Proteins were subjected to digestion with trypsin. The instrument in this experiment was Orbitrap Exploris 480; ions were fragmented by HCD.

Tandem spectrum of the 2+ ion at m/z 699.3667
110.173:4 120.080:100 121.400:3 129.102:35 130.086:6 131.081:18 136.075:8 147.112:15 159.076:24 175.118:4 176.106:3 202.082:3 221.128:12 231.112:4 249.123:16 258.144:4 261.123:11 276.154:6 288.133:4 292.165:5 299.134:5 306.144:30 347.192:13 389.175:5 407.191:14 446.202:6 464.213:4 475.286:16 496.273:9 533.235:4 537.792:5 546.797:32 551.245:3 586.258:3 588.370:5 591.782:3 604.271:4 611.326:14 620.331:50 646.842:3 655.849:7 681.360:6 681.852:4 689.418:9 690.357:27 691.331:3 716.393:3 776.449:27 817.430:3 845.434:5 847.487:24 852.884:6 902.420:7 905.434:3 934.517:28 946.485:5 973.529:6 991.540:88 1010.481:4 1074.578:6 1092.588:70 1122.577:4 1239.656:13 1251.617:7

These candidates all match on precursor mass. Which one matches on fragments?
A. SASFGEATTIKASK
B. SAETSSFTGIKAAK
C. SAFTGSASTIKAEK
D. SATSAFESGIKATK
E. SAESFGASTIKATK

C, SAFTGSASTIKAEK. Matches (b and y ions) = 6 for A, 6 for B, 23 for C, 6 for D and 6 for E.

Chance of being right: 0.99
Peak assignments: 147.112 -> y1, 276.154 -> y2, 347.192 -> y3, 475.286 -> y4, 588.370 -> y5, 689.418 -> y6, 776.449 -> y7, 847.487 -> y8, 934.517 -> y9, 991.540 -> y10, 496.273 -> y10²⁺, 1092.588 -> y11, 546.797 -> y11²⁺, 1239.656 -> y12, 620.331 -> y12²⁺, 655.849 -> y13²⁺, 159.076 -> b2, 306.144 -> b3, 407.191 -> b4, 464.213 -> b5, 551.245 -> b6, 1122.577 -> b12, 1251.617 -> b13, 129.102 -> y1-H2O, 130.086 -> y1-NH3, 258.144 -> y2-H2O, 973.529 -> y10-H2O, 1074.578 -> y11-H2O, 537.792 -> y11-H2O²⁺, 611.326 -> y12-H2O²⁺, 646.842 -> y13-H2O²⁺, 288.133 -> b3-H2O, 446.202 -> b5-H2O, 533.235 -> b6-H2O, 604.271 -> b7-H2O, 905.434 -> b10-H2O, 131.081 -> a2, 690.357 -> p-H2O²⁺, 221.128 -> FT-CO internal, 231.112 -> FT-H2O internal, 249.123 -> FT internal, 120.080 -> imm. F